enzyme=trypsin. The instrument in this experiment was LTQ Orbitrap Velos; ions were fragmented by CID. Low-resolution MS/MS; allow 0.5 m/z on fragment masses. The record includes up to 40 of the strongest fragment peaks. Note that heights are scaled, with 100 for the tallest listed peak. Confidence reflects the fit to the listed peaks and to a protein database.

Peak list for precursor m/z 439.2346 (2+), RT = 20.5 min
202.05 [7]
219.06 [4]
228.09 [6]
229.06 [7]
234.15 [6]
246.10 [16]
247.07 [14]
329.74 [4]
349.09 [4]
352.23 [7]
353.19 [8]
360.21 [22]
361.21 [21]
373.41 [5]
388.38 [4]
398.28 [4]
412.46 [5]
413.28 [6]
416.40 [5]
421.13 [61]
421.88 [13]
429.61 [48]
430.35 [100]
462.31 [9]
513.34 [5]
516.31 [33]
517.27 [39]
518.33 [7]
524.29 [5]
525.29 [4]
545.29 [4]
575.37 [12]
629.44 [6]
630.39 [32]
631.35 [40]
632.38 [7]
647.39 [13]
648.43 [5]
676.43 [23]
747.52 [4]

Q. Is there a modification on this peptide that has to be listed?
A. None to report.

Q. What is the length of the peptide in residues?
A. The peptide is 8 residues long.

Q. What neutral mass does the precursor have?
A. Mass (neutral) 876.455 Da, computed as (m/z − 1.00728) × 2.

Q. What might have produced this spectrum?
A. NSTIIDSK
Est. probability: 99%
Not ruled out: nothing close

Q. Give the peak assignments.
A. 234.15 y2; 349.09 y3; 462.31 y4; 575.37 y5; 676.43 y6; 202.05 b2; 398.28 b4-H2O; 430.35 prec-H2O²⁺

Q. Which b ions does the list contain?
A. b2.

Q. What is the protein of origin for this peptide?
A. Bifunctional protein GlmU (glmU, Q181B4), residues 310 to 317.